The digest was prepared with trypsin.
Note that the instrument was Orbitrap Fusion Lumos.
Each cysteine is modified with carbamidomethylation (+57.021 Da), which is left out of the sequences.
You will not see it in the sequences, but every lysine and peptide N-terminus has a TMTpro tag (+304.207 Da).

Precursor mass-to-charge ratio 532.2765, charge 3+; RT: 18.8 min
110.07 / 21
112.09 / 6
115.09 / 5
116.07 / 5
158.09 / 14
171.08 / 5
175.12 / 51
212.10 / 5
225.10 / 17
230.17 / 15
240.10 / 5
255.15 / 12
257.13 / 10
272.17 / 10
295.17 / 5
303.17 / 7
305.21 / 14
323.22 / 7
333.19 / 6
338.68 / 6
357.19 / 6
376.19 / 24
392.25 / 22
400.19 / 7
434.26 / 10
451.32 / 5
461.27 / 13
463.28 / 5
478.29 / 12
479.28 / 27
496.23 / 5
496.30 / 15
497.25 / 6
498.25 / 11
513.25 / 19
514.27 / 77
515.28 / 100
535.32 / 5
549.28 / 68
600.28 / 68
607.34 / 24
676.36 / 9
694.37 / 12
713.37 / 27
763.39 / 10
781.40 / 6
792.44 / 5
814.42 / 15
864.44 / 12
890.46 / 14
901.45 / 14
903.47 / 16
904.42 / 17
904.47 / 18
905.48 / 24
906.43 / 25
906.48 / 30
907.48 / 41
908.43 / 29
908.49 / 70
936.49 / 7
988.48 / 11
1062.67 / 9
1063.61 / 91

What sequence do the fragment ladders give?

Precursor m/z 532.2765, charge 3+, neutral mass 1593.808 Da.

In the y series, reading runs from the C-terminus and begins at water plus a proton (19.018):
y1 175.12: +156.10 = R
y3 376.19: +201.07 = a gap (could be N + S, in either order)
y4 513.25: +137.06 = H
y5 600.28: +87.03 = S
y6 713.37: +113.09 = L/I
y7 814.42: +101.05 = T
y8 901.45: +87.03 = S
y9 988.48: +87.03 = S
Spacing between the final y ion and MH+: 606.33 = a gap, not read here

b ions: N-terminus first, starting mass one proton (1.007):
b1 392.25: +391.24 = S with the terminal +304.21
b2 479.28: +87.03 = S
b3 607.34: +128.06 = Q
b4 694.37: +87.03 = S
b5 781.40: +87.03 = S

These singly charged ions give only part of the sequence: SSQSSTLSH[201.07 Da]R. Any L could be I.

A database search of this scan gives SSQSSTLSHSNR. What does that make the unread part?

- SN: calculated 201.075, observed 201.07
The peptide's calculated mass is 1593.803 Da.

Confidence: 99%
Peak labels:
175.12	y_1+ +R
376.19	y_3+ +SN
513.25	y_4+ +H
257.13	y_4++
600.28	y_5+ +S
713.37	y_6+ +L
357.19	y_6++
814.42	y_7+ +T
901.45	y_8+ +S
988.48	y_9+ +S
392.25	b_1+ +S
479.28	b_2+ +S
607.34	b_3+ +Q
694.37	b_4+ +S
781.40	b_5+ +S
158.09	y_1-NH3+
496.23	y_4-NH3+
461.27	b_2-H2O+
676.36	b_4-H2O+
763.39	b_5-H2O+
864.44	b_6-H2O+
110.07	Imm-H
112.09	Imm-R-NH3
305.21	cleaved tag